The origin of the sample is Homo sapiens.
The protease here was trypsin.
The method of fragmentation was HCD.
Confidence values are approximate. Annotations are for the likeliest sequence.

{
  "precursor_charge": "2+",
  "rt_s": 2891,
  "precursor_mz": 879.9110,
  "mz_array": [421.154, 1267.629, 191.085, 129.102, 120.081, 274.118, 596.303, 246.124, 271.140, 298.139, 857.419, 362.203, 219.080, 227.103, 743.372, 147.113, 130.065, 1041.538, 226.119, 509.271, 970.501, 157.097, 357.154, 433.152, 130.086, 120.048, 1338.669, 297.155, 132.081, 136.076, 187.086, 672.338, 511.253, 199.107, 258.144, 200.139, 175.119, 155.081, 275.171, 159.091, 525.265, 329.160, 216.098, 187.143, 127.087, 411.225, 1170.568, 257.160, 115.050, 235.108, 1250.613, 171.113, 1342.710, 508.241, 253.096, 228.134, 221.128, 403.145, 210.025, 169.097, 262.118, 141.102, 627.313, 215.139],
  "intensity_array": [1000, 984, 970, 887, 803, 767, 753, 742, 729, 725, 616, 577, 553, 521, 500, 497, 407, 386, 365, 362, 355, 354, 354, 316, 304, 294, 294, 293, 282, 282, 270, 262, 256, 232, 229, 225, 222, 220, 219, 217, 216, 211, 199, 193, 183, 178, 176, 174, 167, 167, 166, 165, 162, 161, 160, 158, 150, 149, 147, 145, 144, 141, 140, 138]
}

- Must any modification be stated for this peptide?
  Yes, it is modified: oxidation on M3.

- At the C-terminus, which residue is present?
  It is lysine (K).

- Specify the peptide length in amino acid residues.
  Residues: 15.

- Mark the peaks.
  147.113 -> y1 +K; 275.171 -> y2 +Q; 362.203 -> y3 +S; 509.271 -> y4 +F; 596.303 -> y5 +S; 743.372 -> y6 +F; 857.419 -> y7 +N; 970.501 -> y8 +L; 1041.538 -> y9 +A; 1170.568 -> y10 +E; 1267.629 -> y11 +P; 1338.669 -> y12 +A; 274.118 -> b2 +SW; 421.154 -> b3 +M(ox); 129.102 -> y1-H2O; 130.086 -> y1-NH3; 257.160 -> y2-H2O; 258.144 -> y2-NH3; 1250.613 -> y11-NH3; 357.154 -> b3-CH4SO; 403.145 -> b3-H2O; 246.124 -> a2; 141.102 -> int. AP-CO; 169.097 -> int. AP; 191.085 -> int. M(ox)A-CO; 199.107 -> int. PE-CO; 200.139 -> int. LN-CO; 216.098 -> int. SQ; 219.080 -> int. M(ox)A; 227.103 -> int. PE; 228.134 -> int. LN; 235.108 -> int. FS; 262.118 -> int. NF; 298.139 -> int. APE; 411.225 -> int. PEAL; 525.265 -> int. PEALN; 672.338 -> int. PEALNF; 120.081 -> immonium F; 159.091 -> immonium W

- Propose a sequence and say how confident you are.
  SWM(ox)APEALNFSFSQK 99%

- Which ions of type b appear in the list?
  b2 and b3.

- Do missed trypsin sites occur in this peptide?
  Zero.

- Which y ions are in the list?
  y1, y2, y3, y4, y5, y6, y7, y8, y9, y10, y11 and y12.

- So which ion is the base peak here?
  m/z 421.154 corresponds to b3, i.e. the first 3 residues (SWM), charge 1+.